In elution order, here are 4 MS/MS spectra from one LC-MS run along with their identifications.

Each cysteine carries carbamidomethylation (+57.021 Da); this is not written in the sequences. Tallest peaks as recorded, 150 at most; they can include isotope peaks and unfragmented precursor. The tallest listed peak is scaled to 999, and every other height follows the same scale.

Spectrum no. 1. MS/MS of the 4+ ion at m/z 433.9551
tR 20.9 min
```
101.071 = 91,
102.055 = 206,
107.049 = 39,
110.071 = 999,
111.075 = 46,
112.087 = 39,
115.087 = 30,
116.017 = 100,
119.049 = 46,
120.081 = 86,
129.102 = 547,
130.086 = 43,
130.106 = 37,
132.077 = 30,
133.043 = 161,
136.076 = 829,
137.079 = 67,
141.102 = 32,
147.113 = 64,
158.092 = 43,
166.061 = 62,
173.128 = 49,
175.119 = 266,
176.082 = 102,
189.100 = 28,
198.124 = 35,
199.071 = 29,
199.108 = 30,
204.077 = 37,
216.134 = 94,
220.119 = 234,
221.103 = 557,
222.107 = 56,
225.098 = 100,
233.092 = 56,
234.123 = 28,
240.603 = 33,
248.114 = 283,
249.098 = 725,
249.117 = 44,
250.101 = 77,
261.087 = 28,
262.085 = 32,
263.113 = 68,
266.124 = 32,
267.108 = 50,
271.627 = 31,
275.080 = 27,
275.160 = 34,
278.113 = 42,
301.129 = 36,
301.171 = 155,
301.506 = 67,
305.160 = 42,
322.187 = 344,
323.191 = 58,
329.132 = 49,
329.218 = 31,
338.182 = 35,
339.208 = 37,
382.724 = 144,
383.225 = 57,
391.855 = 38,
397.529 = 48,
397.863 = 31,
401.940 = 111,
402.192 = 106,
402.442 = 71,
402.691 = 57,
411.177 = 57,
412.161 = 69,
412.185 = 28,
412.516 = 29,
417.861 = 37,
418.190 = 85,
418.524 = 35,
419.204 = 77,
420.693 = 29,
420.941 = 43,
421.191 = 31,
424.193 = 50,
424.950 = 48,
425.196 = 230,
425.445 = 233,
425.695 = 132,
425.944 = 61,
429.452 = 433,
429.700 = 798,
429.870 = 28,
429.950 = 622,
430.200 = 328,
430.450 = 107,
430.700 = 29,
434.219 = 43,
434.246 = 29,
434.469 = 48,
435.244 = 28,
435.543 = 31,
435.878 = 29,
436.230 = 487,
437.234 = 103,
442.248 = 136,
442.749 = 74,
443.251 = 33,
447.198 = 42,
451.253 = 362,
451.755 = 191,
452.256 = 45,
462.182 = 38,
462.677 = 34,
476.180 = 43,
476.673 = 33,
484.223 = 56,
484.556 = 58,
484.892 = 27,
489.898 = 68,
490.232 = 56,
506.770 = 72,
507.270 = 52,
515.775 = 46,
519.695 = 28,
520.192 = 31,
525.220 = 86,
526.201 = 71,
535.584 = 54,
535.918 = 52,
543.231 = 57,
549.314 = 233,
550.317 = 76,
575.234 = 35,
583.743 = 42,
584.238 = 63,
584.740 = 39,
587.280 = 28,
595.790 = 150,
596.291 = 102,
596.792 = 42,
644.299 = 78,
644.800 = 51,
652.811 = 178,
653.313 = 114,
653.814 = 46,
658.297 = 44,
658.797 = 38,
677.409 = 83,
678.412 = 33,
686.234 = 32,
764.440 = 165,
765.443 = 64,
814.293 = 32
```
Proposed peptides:
  QHYNCEHSKINFR [99%]
Precursor error: +0.8 ppm | Protein's organism: Homo sapiens
Peak assignments: a1 (101.071), imm. E (102.055), imm. H (110.071), imm. H iso1 (111.075), imm. R-NH3 (112.087), imm. F (120.081), imm. C(cam) (133.043), imm. Y (136.076), imm. Y iso1 (137.079), y1-NH3 (158.092), y1 (175.119), SK-H2O internal (198.124), SK internal (216.134), HS internal (225.098), b2-H2O (248.114), b2-NH3 (249.098), b2-H2O iso1 (249.117), b2-NH3 iso1 (250.101), b4-H2O²⁺ (263.113), b2 (266.124), EH internal (267.108), NC internal (275.080), y4²⁺ (275.160), YN internal (278.113), HY internal (301.129), y7³⁺ (301.171), y7³⁺ iso1 (301.506), y2-NH3 (305.160), y2 (322.187), y2 iso1 (323.191), SKI internal (329.218), y5²⁺ (339.208), y6²⁺ (382.724), y6²⁺ iso1 (383.225), y9³⁺ (397.529), y9³⁺ iso1 (397.863), y12⁴⁺ (401.940), y12⁴⁺ iso1 (402.192), y12⁴⁺ iso2 (402.442), y12⁴⁺ iso3 (402.691), b3-H2O (411.177), b3-NH3 (412.161), b3-H2O iso1 (412.185), y3-NH3 (419.204), precursor-H2O⁴⁺ (429.452), precursor-NH3⁴⁺ (429.700), precursor-NH3⁴⁺ iso1 (429.950), precursor-NH3⁴⁺ iso2 (430.200), precursor-NH3⁴⁺ iso3 (430.450), y3 (436.230), y3 iso1 (437.234), y7-H2O²⁺ (442.248), y7-H2O²⁺ iso1 (442.749), y7-H2O²⁺ iso2 (443.251), y7²⁺ (451.253), y7²⁺ iso1 (451.755), y7²⁺ iso2 (452.256), b7-H2O²⁺ (476.180), b7-NH3²⁺ (476.673), y11³⁺ (489.898), y11³⁺ iso1 (490.232), y8-H2O²⁺ (506.770), y8-H2O²⁺ iso1 (507.270), y8²⁺ (515.775), b8-H2O²⁺ (519.695), b8-NH3²⁺ (520.192), b4-H2O (525.220), b4-NH3 (526.201), y12³⁺ (535.584), y12³⁺ iso1 (535.918), b4 (543.231), y4 (549.314), y4 iso1 (550.317), b9-H2O²⁺ (583.743), b9-NH3²⁺ (584.238), b9-NH3²⁺ iso1 (584.740), y9-NH3²⁺ (587.280), y9²⁺ (595.790), y9²⁺ iso1 (596.291), y9²⁺ iso2 (596.792), y10-NH3²⁺ (644.299), y10-NH3²⁺ iso1 (644.800), y10²⁺ (652.811), y10²⁺ iso1 (653.313), y10²⁺ iso2 (653.814), y5 (677.409), y5 iso1 (678.412), b5-NH3 (686.234), y6 (764.440), y6 iso1 (765.443), b6-H2O (814.293)

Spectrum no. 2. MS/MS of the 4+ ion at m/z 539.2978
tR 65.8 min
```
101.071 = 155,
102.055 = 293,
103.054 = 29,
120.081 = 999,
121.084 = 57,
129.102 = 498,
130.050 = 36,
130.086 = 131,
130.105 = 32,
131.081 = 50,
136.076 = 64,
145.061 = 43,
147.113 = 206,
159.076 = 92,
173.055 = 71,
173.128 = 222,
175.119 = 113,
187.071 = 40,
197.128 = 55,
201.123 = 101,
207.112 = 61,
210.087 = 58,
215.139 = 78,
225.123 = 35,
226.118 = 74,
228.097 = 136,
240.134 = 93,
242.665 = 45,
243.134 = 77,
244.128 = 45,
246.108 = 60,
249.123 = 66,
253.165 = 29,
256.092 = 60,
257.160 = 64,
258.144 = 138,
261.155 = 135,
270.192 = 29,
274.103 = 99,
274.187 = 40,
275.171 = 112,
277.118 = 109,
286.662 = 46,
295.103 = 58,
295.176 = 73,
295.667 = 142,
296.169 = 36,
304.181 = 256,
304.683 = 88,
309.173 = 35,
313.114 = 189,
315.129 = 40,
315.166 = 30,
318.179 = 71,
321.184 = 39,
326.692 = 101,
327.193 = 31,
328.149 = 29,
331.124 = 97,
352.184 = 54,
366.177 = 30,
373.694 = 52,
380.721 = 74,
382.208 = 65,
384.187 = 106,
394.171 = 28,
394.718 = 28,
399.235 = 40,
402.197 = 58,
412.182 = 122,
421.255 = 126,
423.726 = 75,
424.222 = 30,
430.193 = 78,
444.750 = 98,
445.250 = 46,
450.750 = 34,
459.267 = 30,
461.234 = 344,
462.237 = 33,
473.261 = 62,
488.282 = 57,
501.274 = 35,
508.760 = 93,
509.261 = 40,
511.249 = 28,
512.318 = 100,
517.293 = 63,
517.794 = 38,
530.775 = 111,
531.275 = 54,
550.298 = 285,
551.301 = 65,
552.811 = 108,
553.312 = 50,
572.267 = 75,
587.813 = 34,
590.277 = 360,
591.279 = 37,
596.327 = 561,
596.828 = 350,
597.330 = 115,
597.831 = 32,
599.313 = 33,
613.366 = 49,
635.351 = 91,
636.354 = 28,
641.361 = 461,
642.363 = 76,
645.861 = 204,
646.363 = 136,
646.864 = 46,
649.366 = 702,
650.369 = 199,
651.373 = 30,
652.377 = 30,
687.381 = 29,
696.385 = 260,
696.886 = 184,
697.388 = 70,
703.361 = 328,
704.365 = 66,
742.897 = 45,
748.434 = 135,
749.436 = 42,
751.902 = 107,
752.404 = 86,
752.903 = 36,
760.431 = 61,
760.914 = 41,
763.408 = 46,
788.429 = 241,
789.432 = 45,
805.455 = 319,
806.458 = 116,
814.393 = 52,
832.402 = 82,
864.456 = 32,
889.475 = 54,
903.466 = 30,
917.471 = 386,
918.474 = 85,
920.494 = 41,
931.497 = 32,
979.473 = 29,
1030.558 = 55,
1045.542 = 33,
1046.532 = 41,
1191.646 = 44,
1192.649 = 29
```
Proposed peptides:
  KKGSSFQTVSALFRENLNK [99%]
Precursor error: +1.3 ppm
Peak assignments: imm. Q (101.071), imm. E (102.055), imm. F (120.081), imm. F iso1 (121.084), b2²⁺ (129.102), y1-NH3 (130.086), y2²⁺ (131.081), y1 (147.113), VSA-H2O internal (240.134), y2-NH3 (244.128), VSA internal (258.144), y2 (261.155), b6-H2O²⁺ (309.173), b6²⁺ (318.179), b7-NH3²⁺ (373.694), b7²⁺ (382.208), b8-H2O²⁺ (423.726), b8-NH3²⁺ (424.222), b9-H2O²⁺ (473.261), b5 (488.282), y8²⁺ (517.293), y8²⁺ iso1 (517.794), y9²⁺ (552.811), y9²⁺ iso1 (553.312), y10-NH3²⁺ (587.813), y10²⁺ (596.327), y10²⁺ iso1 (596.828), y10²⁺ iso2 (597.330), y10²⁺ iso3 (597.831), y5-H2O (599.313), b6 (635.351), b6 iso1 (636.354), y11²⁺ (645.861), y11²⁺ iso1 (646.363), y11²⁺ iso2 (646.864), y12-H2O²⁺ (687.381), y12²⁺ (696.385), y12²⁺ iso1 (696.886), y12²⁺ iso2 (697.388), y13-NH3²⁺ (751.902), y13-NH3²⁺ iso1 (752.404), y13-NH3²⁺ iso2 (752.903), b14-NH3²⁺ (760.914), b7 (763.408), b8 (864.456), y7-NH3 (903.466), y7 (920.494), y10 (1191.646), y10 iso1 (1192.649)

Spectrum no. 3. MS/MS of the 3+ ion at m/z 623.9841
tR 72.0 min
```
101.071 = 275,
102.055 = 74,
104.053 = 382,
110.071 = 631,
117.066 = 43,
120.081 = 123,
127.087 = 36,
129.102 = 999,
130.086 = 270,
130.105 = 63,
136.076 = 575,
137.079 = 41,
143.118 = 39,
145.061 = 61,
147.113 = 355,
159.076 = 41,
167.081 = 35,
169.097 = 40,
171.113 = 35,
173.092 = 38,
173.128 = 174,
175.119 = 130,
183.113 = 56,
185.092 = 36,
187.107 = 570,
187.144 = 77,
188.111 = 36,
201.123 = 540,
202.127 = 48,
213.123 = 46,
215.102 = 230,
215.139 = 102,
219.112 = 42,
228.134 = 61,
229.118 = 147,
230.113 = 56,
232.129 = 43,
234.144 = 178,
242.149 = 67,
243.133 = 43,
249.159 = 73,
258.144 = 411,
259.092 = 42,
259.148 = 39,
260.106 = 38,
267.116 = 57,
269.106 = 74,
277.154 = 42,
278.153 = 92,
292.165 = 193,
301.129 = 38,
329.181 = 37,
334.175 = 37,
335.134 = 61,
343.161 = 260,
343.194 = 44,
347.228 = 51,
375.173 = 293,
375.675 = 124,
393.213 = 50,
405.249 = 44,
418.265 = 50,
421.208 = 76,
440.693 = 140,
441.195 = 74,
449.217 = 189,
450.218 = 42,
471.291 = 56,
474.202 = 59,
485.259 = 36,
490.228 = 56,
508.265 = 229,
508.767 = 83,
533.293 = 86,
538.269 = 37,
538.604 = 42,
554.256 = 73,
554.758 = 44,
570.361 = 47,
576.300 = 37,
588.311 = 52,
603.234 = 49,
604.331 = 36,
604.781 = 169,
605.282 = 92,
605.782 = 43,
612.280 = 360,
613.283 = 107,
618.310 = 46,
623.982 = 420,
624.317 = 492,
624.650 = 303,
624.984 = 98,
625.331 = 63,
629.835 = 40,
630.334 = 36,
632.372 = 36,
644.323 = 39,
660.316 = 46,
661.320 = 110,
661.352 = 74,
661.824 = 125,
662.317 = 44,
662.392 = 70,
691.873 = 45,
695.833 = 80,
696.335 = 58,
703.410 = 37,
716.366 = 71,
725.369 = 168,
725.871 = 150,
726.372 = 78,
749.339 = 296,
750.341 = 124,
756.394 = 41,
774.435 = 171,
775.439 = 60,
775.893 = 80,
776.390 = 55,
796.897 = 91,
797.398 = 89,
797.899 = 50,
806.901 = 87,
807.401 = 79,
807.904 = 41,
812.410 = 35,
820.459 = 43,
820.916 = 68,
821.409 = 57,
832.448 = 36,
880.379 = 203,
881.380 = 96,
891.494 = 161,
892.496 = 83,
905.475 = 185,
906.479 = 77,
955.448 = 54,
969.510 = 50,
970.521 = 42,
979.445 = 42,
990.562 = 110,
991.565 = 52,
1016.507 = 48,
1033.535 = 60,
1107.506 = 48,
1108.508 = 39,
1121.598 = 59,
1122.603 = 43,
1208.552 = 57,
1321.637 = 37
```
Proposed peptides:
  SGLYKLTGAVMHYGNMK [99%]
Precursor error: +1.5 ppm | Protein's organism: Homo sapiens
Peak assignments: imm. M (104.053), imm. H (110.071), a2 (117.066), y1-H2O (129.102), y1-NH3 (130.086), y1-H2O iso1 (130.105), imm. Y (136.076), imm. Y iso1 (137.079), GL-CO internal (143.118), b2 (145.061), y1 (147.113), TG internal (159.076), GL internal (171.113), LT-CO internal (187.144), LT internal (215.139), GAV internal (228.134), TGA internal (230.113), LY-CO internal (249.159), b3 (258.144), b3 iso1 (259.148), MH internal (269.106), LY internal (277.154), y2 (278.153), YK internal (292.165), HY internal (301.129), TGAV internal (329.181), GLY internal (334.175), YGN internal (335.134), LTGA internal (343.194), y6²⁺ (375.173), y6²⁺ iso1 (375.675), a4 (393.213), LYK internal (405.249), b4 (421.208), y7²⁺ (440.693), y7²⁺ iso1 (441.195), y4 (449.217), y4 iso1 (450.218), y8²⁺ (490.228), y14³⁺ (538.269), y14³⁺ iso1 (538.604), y10²⁺ (554.256), y10²⁺ iso1 (554.758), y11²⁺ (604.781), y11²⁺ iso1 (605.282), y11²⁺ iso2 (605.782), y5 (612.280), y5 iso1 (613.283), precursor-NH3³⁺ (618.310), precursor³⁺ (623.982), precursor³⁺ iso1 (624.317), precursor³⁺ iso2 (624.650), precursor³⁺ iso3 (624.984), b12²⁺ (629.835), b12²⁺ iso1 (630.334), y12²⁺ (661.320), y12²⁺ iso1 (661.824), b6 (662.392), y13-H2O²⁺ (716.366), y13²⁺ (725.369), y13²⁺ iso1 (725.871), y13²⁺ iso2 (726.372), y6 (749.339), y6 iso1 (750.341), b15²⁺ (796.897), b15²⁺ iso1 (797.398), b15²⁺ iso2 (797.899), y14²⁺ (806.901), y14²⁺ iso1 (807.401), y14²⁺ iso2 (807.904), b8 (820.459), y7 (880.379), y7 iso1 (881.380), b9 (891.494), b9 iso1 (892.496), y8 (979.445), b10 (990.562), b10 iso1 (991.565), y10 (1107.506), y10 iso1 (1108.508), b11 (1121.598), b11 iso1 (1122.603), y11 (1208.552), y12 (1321.637)

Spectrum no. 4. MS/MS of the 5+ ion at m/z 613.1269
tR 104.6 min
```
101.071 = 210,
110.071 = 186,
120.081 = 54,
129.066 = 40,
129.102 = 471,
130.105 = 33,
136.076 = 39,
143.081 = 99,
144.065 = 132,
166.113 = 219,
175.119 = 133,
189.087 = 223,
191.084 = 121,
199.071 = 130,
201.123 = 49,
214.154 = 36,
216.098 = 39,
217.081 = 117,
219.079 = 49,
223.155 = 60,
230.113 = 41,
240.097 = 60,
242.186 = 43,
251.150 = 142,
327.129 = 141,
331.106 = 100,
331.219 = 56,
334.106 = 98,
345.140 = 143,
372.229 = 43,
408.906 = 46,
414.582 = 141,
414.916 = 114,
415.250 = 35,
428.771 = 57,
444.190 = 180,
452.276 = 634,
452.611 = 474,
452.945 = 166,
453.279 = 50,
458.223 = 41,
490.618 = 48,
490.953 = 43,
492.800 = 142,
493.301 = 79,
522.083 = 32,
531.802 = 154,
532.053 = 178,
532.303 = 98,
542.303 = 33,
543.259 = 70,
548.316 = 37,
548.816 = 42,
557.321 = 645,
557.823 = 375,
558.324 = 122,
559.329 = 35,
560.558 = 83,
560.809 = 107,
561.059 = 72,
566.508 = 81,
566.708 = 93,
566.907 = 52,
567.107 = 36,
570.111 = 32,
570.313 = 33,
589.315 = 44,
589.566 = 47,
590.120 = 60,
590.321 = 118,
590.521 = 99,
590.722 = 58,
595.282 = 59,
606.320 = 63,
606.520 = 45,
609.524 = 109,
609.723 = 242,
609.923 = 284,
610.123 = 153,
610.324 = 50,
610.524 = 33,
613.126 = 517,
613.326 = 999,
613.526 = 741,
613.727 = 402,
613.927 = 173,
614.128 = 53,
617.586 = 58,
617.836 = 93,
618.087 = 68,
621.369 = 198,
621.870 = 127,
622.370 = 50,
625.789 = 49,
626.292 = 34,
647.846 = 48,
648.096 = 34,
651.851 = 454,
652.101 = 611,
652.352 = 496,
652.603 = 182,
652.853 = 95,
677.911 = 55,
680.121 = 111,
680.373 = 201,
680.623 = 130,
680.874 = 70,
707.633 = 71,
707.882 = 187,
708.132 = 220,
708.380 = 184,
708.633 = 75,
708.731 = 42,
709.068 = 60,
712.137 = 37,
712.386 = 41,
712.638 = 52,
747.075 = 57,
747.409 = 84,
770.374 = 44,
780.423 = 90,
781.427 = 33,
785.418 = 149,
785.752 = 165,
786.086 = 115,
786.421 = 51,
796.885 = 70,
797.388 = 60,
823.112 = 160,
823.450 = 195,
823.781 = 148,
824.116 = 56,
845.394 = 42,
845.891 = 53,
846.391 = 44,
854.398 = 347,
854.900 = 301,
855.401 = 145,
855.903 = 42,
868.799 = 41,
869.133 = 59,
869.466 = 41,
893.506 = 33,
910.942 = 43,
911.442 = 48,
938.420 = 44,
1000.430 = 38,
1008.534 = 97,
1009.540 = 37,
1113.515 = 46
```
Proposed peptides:
  DTQLHLDDALRGQEDLKEQLAIVERR [99%]
Precursor error: +0.9 ppm | Protein's organism: Homo sapiens
Peak assignments: imm. Q (101.071), imm. H (110.071), y2²⁺ (166.113), y1 (175.119), a2 (189.087), b2-H2O (199.071), b2 (217.081), LH-CO internal (223.155), TQ internal (230.113), LK internal (242.186), LH internal (251.150), b3-H2O (327.129), y2 (331.219), b3 (345.140), y6²⁺ (372.229), y10³⁺ (414.582), y10³⁺ iso1 (414.916), y10³⁺ iso2 (415.250), y7²⁺ (428.771), y11³⁺ (452.276), y11³⁺ iso1 (452.611), y11³⁺ iso2 (452.945), y11³⁺ iso3 (453.279), b4 (458.223), y12³⁺ (490.618), y12³⁺ iso1 (490.953), y8²⁺ (492.800), y8²⁺ iso1 (493.301), y4-NH3 (542.303), y9-H2O²⁺ (548.316), y9-H2O²⁺ iso1 (548.816), y9²⁺ (557.321), y9²⁺ iso1 (557.823), y9²⁺ iso2 (558.324), y25⁵⁺ (590.120), y25⁵⁺ iso1 (590.321), y25⁵⁺ iso2 (590.521), y25⁵⁺ iso3 (590.722), b5 (595.282), precursor-H2O⁵⁺ (609.524), precursor-NH3⁵⁺ (609.723), precursor-NH3⁵⁺ iso1 (609.923), precursor-NH3⁵⁺ iso2 (610.123), precursor-NH3⁵⁺ iso3 (610.324), precursor⁵⁺ (613.126), precursor⁵⁺ iso1 (613.326), precursor⁵⁺ iso2 (613.526), precursor⁵⁺ iso3 (613.727), y10²⁺ (621.369), y10²⁺ iso1 (621.870), y10²⁺ iso2 (622.370), y11²⁺ (677.911), y18³⁺ (708.731), y18³⁺ iso1 (709.068), y19³⁺ (747.075), y19³⁺ iso1 (747.409), y20³⁺ (785.418), y20³⁺ iso1 (785.752), y20³⁺ iso2 (786.086), y20³⁺ iso3 (786.421), b14²⁺ (796.885), b14²⁺ iso1 (797.388), y21³⁺ (823.112), y21³⁺ iso1 (823.450), y21³⁺ iso2 (823.781), y21³⁺ iso3 (824.116), b15-H2O²⁺ (845.394), b15-NH3²⁺ (845.891), b15-NH3²⁺ iso1 (846.391), b15²⁺ (854.398), b15²⁺ iso1 (854.900), b15²⁺ iso2 (855.401), b15²⁺ iso3 (855.903), y22³⁺ (868.799), y22³⁺ iso1 (869.133), y22³⁺ iso2 (869.466), b16²⁺ (910.942), b16²⁺ iso1 (911.442), b8 (938.420)

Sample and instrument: Source organism: Homo sapiens. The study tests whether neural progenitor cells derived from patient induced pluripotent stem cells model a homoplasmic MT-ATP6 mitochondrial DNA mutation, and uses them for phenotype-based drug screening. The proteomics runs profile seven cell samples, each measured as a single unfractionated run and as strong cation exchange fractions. Proteolysis was carried out with trypsin. The method of fragmentation was HCD.